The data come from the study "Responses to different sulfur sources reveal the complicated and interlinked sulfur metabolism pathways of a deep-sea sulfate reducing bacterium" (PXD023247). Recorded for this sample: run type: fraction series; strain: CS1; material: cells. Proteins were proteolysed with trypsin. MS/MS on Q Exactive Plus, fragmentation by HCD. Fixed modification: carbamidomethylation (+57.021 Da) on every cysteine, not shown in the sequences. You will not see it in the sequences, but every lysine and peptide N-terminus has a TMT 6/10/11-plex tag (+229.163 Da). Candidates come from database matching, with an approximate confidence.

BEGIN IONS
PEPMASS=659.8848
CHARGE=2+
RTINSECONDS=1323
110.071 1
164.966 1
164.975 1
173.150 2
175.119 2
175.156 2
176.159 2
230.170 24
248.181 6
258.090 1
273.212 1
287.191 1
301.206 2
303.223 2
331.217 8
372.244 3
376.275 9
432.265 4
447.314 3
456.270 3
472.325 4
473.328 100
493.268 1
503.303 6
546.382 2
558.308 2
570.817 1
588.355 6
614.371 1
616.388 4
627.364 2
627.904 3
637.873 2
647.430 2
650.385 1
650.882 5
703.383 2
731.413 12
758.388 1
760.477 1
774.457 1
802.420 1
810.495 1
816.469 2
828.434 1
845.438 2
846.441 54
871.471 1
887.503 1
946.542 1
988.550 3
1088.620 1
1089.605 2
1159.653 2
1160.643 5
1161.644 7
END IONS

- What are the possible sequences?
  TTALDDPK
Certainty: 99%

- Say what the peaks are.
  376.275 y1 +K, 473.328 y2 +P, 588.355 y3 +D, 703.383 y4 +D, 816.469 y5 +L, 887.503 y6 +A, 988.550 y7 +T, 331.217 b1 +T, 432.265 b2 +T, 503.303 b3 +A, 616.388 b4 +L, 731.413 b5 +D, 846.441 b6 +D, 828.434 b6-H2O, 303.223 a1, 650.882 precursor-H2O²⁺, 230.170 tag ion

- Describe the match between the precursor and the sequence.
  +0.4 ppm, based on a calculated m/z of 659.8846.

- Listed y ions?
  y1, y2, y3, y4, y5, y6 and y7.